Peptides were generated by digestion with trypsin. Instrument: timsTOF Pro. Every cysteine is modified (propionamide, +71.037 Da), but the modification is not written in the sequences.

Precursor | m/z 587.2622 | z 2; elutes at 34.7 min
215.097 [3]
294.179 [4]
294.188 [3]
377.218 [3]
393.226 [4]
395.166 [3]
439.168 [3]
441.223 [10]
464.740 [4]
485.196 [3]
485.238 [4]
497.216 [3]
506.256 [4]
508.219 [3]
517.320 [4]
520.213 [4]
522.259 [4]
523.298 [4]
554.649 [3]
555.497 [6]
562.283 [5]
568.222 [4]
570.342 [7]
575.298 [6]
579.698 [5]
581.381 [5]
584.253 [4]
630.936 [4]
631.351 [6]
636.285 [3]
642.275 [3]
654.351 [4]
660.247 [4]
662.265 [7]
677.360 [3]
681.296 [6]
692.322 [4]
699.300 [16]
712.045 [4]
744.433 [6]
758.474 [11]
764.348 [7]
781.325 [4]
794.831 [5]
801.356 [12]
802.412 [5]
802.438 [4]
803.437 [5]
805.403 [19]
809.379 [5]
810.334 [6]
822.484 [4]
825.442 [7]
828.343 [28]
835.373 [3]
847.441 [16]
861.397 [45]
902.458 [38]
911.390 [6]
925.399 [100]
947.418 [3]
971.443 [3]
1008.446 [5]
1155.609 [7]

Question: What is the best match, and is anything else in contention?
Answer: FTPEEEM(ox)FK
How sure: secure

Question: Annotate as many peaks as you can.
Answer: y2 (294.179), y3-CH4SO (377.218), y3 (441.223), y4-CH4SO (506.256), y5-H2O (681.296), y5 (699.300), y6-CH4SO (764.348), y6-H2O (810.334), y6 (828.343), y7-CH4SO (861.397), y7 (925.399), y8-H2O (1008.446)

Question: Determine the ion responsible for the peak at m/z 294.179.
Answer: Identity of m/z 294.179: y2 - the last 2 residues (FK), charge 1+.

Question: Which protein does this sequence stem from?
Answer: Ankyrin-2 (ANK2, Q01484), residues 2582 to 2590.

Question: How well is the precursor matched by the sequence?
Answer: theoretical_mz=587.2603; error=+3.3 ppm.